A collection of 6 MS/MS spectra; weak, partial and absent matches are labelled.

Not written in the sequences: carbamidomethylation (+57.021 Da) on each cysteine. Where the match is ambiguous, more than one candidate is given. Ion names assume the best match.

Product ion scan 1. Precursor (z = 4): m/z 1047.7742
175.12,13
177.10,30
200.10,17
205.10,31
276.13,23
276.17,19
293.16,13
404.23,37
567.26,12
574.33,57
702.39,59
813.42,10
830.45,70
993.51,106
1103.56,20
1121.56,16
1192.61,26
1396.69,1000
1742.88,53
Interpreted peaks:
y13 1396.69
What it could be:
1) AIELVNVVSRFFANHM[Oxidation]IHNYGTDFSTNGIAKDYVSNK, 55%
2) MGFDCETFFPILKAATTITCGVFVGGAVYINVVEHPAR, 15%
More than one peptide fits the precursor and some of the fragments.

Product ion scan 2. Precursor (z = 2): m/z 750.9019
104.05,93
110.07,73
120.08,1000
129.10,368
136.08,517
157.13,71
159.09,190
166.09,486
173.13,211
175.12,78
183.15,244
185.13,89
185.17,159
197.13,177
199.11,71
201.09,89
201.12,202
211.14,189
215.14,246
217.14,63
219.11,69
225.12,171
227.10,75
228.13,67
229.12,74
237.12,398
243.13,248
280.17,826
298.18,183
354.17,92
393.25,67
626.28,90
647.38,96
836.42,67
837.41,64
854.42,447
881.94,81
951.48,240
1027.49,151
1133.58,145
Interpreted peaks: no assignments
What it could be: no confident match

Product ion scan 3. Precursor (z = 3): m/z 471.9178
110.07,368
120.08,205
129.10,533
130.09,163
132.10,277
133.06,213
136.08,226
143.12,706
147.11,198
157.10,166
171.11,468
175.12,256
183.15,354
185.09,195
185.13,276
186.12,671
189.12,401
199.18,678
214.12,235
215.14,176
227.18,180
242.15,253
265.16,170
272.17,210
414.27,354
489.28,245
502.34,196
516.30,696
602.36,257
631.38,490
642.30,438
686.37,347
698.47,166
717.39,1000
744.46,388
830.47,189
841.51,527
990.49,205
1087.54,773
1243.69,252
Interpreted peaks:
y1 +K 147.11
y8 990.49
y9 +P 1087.54
b2 +NV 214.12
y1-H2O 129.10
y1-NH3 130.09
a2 186.12
H immonium 110.07
F immonium 120.08
What it could be:
1) NVIPSLEETFHK, 80%

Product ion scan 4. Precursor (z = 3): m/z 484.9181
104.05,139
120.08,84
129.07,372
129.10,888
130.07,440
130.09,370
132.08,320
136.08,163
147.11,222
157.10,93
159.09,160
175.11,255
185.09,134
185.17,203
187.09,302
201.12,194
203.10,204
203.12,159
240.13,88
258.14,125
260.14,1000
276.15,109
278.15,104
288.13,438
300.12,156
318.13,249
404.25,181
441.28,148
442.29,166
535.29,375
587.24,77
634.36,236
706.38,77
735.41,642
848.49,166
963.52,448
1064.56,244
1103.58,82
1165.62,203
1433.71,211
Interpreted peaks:
y1 +K 147.11
y2 +E 276.15
y6 735.41
b2 +TV 201.12
y1-H2O 129.10
y1-NH3 130.09
y2-H2O 258.14
M immonium 104.05
F immonium 120.08
What it could be:
1) TVEMEKFAIQEK, 90%

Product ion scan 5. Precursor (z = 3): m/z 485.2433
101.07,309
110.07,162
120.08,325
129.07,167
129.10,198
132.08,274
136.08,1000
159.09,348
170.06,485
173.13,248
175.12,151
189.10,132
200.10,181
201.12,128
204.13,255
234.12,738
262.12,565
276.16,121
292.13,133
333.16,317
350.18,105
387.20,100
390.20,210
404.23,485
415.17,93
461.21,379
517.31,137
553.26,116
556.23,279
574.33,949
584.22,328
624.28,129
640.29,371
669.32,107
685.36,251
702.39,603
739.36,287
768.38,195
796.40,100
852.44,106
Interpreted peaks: no assignments
What it could be: no confident match

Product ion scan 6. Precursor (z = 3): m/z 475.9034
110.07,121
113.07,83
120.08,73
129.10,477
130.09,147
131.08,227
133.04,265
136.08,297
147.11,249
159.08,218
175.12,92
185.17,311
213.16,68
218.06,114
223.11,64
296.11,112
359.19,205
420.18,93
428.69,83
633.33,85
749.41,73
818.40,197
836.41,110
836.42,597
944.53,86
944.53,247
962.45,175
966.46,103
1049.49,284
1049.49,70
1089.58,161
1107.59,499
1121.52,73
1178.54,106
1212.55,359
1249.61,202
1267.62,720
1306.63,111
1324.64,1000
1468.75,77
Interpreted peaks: no assignments
What it could be: unidentified

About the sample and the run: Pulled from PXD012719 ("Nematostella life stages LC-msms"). The specimen is from Nematostella vectensis. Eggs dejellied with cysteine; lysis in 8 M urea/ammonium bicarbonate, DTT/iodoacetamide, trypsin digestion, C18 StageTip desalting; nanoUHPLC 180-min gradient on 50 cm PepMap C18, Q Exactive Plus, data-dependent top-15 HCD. Proteolysis was carried out with trypsin. The peak lists were processed by MaxQuant, which moves fragments of known charge to their 1+ m/z.